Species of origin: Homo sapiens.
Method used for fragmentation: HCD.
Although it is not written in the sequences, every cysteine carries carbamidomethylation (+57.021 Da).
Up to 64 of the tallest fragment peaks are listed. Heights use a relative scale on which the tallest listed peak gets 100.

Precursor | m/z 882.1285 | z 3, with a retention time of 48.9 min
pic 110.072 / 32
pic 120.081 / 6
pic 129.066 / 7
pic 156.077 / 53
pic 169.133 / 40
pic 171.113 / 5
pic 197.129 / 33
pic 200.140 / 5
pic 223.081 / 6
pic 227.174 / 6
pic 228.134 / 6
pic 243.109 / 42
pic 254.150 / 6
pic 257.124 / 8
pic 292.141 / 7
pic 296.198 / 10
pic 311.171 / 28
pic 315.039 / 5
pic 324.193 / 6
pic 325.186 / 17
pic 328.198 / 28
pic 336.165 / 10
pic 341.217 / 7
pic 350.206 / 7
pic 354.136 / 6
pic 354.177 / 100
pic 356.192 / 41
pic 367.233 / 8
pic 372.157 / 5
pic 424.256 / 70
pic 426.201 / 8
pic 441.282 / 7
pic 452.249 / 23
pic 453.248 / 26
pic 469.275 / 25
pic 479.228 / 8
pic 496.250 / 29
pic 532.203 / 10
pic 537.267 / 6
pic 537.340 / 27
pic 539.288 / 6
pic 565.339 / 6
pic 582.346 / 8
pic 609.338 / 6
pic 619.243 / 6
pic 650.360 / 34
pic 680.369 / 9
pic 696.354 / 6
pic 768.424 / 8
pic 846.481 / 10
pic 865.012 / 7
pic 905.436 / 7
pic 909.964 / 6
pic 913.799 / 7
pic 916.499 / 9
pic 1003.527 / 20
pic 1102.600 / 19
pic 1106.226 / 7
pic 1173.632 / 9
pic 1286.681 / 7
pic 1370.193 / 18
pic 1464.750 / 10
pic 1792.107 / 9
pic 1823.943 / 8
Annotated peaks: Imm-H at 110.072, Imm-F at 120.081, b2 at 129.066, y1 at 156.077, VP-28 internal at 169.133, AV internal at 171.113, VP internal at 197.129, NL-28 internal at 200.140, LL internal at 227.174, NL internal at 228.134, b3 at 243.109, y2 at 257.124, VVP internal at 296.198, a4 at 328.198, y3-18 at 336.165, NLL internal at 341.217, y3 at 354.177, b4 at 356.192, AVVP internal at 367.233, a5 at 441.282, b5-17 at 452.249, y4 at 453.248, b5 at 469.275, PDFGD internal at 532.203, b6-17 at 565.339, y7 at 680.369, y9 at 916.499, y10 at 1003.527, y11 at 1102.600, y12 at 1173.632
Candidate: GANLLLSASPDFGDIAVSHVGAVVPTH 99%
Modifications: none
Monoisotopic mass: 2643.3657 Da
Mass error: -0.8 ppm
Matched intensity: 60%
Precursor neutral mass: 2643.364 Da
Order not shown by the fragments: G1-A2, L6-I15, H19-V20, G21-V23